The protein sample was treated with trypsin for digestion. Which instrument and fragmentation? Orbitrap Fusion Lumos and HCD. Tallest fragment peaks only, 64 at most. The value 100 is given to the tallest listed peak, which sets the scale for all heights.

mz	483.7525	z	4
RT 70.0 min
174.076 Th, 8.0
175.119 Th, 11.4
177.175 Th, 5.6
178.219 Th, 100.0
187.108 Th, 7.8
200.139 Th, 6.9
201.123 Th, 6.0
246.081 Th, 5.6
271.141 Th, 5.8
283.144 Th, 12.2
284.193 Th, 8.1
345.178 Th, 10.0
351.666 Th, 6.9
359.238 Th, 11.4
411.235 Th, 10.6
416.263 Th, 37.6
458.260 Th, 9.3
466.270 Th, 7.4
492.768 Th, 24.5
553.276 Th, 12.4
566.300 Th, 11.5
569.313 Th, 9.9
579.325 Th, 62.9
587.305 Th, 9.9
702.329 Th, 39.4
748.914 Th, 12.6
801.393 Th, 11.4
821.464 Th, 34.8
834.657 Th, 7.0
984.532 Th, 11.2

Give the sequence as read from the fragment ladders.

For precursor m/z 483.7525 and charge 4+: neutral mass 1930.981 Da.

The y series is read from the C-terminus and starts from water plus a proton (19.018):
y1 175.119: +156.101 = R
y3 359.238: +184.119 = a gap consistent with A + L/I
y4 416.263: +57.025 = G
y5 579.325: +163.062 = Y
y 821.464: +242.139 = a gap consistent with E + L/I, or K + N
y 984.532: +163.068 = Y
Interval from the last y ion to the full peptide (MH+): 947.46 = a gap of unknown composition

Series: b; read from: N-terminus; start: a proton (1.007):
b 345.178: +344.171 = a gap of unknown composition
b 458.260: +113.082 = L/I
b 587.305: +129.045 = E
b 702.329: +115.024 = D
b 801.393: +99.064 = V

The complement of y 984.532 lies 147.07 from b 801.393: F

Together the steps give [gap 344.171]LEDVFY[gap 242.139]YG[gap 184.119]R, with each open stretch written as its mass. I and L are not distinguished.

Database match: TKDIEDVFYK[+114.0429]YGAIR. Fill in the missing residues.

344.171 Da is TKD, whose residues add up to 344.170.
242.139 Da is K[+114.0429], whose residues add up to 242.138.
184.119 Da is AI, whose residues add up to 184.121.
Peptide mass: 1930.979 Da (calculated).

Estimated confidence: 0.99
Ions assigned: 175.119 is y1, 345.178 is b3, 351.666 is b6++, 359.238 is y3, 411.235 is y6++, 416.263 is y4, 458.260 is b4, 492.768 is y7++, 553.276 is int FYK[+114.0429], 566.300 is y8++, 579.325 is y5, 587.305 is b5, 702.329 is b6, 801.393 is b7, 821.464 is y6, 984.532 is y7